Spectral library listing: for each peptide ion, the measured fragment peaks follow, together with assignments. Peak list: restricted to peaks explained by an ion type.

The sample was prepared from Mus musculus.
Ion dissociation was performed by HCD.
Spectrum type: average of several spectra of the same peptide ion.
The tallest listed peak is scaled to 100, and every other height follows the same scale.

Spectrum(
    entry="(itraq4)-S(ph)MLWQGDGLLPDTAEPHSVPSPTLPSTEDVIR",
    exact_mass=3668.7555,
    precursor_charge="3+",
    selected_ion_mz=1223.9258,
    masses=[110.072, 175.119, 207.124, 235.119, 304.140, 312.108, 322.150, 345.171, 387.273, 421.219, 458.256, 514.212, 528.237, 556.232, 644.331, 714.313, 742.308, 772.393, 916.478, 944.443, 1042.422, 1114.544, 1173.073, 1227.647, 1314.686, 1393.732, 1411.741, 1597.850, 1831.920],
    heights=[9, 14, 10, 41, 11, 7, 8, 48, 19, 9, 15, 12, 12, 24, 8, 7, 8, 11, 40, 13, 8, 13, 8, 29, 11, 11, 100, 10, 7],
    assignment=["imm H", "y1", "int PH-CO", "int PH", "int PHS-H2O", "b1", "int PHS", "b2-H3PO4", "y3", "int PHSV", "b3-H3PO4", "int PDTAE", "a3", "b3", "b4-H3PO4", "a4", "b4", "b5-H3PO4", "y8", "b7-H3PO4", "b7", "b9-H3PO4", "y22^2+", "y11", "y12", "y13-H2O", "y13", "y15", "y17"]
)
Probability: 0.99

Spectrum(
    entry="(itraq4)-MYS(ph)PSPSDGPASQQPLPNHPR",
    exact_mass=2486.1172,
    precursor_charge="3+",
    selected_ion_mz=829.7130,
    masses=[101.071, 110.072, 145.109, 155.082, 175.119, 216.098, 272.172, 310.667, 409.231, 508.234, 525.233, 603.298, 620.326, 692.315, 733.414, 772.282, 849.412, 941.488, 958.531, 959.520, 991.437, 992.427, 1048.454, 1086.572, 1087.587, 1089.402, 1146.434],
    heights=[19, 8, 8, 7, 9, 19, 50, 19, 7, 67, 13, 7, 100, 14, 7, 38, 7, 20, 33, 19, 22, 7, 18, 8, 8, 13, 16],
    assignment=["imm Q", "imm H", "cleaved tag", "int GP", "y1", "int SQ", "y2", "y5^2+", "y3", "b3-H3PO4", "int PSDGPA", "y5-NH3", "y5", "b5-H3PO4", "y6", "b5-H2O", "y16^2+", "y18^2+", "y8", "y8 isotope", "b8-H3PO4", "b8-H3PO4 isotope", "b9-H3PO4", "y9", "y9 isotope", "b8", "b9"]
)
Probability: 0.90
Other possibilities: (itraq4)-MYSPS(ph)PSDGPASQQPLPNHPR [0.10]